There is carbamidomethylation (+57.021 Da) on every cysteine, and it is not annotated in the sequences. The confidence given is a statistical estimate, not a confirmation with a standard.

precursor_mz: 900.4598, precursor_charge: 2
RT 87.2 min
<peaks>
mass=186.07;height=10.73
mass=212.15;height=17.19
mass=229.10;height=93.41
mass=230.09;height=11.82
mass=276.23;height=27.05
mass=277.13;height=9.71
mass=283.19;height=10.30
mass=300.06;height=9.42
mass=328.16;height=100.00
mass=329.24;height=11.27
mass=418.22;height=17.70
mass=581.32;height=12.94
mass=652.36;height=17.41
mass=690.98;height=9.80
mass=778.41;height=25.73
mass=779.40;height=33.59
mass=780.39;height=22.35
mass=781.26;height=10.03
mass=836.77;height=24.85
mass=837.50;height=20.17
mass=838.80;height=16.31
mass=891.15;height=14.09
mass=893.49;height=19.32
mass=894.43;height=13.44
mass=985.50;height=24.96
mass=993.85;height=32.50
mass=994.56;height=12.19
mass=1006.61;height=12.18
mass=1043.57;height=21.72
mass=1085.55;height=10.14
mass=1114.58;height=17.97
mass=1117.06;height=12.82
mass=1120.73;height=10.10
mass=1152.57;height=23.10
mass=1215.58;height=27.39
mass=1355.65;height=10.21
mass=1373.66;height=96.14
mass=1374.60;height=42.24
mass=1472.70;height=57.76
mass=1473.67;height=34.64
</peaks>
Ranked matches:
#1 NNVVGTTEGYLAYSAIK - confident
Chemical formula: C80H126N20O27; Calculated monoisotopic mass: 1798.9101 Da; Precursor mass error: -2.8 ppm; Matched intensity: 58%; Backbone bonds with an ion: 9 of 16; Order taken from the database: G5-T6, G9-L11, S14-K17
Fragment assignments:
328.16 → b3
1373.66 → y13
229.10 → b2
1472.70 → y14
1374.60 → y13 isotope
1473.67 → y14 isotope
1215.58 → y11
985.50 → y9
1114.58 → y10
418.22 → y4
652.36 → y6
212.15 → b2-NH3
581.32 → y5
1355.65 → y13-H2O
300.06 → a3

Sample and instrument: In terms of species, the sample is from Danio rerio. Embryos dissociated with collagenase I; exosomes isolated from supernatant by ultracentrifugation; GFP-trap enrichment; nanoLC C18 100 min gradient on Orbitrap Fusion, HCD with ion trap MS2. Recorded for this sample: material: extracellular vesicles. The protease used was trypsin. MS/MS on LTQ Orbitrap, fragmentation by HCD. Fragment masses are of low resolution, good to about 0.5 m/z.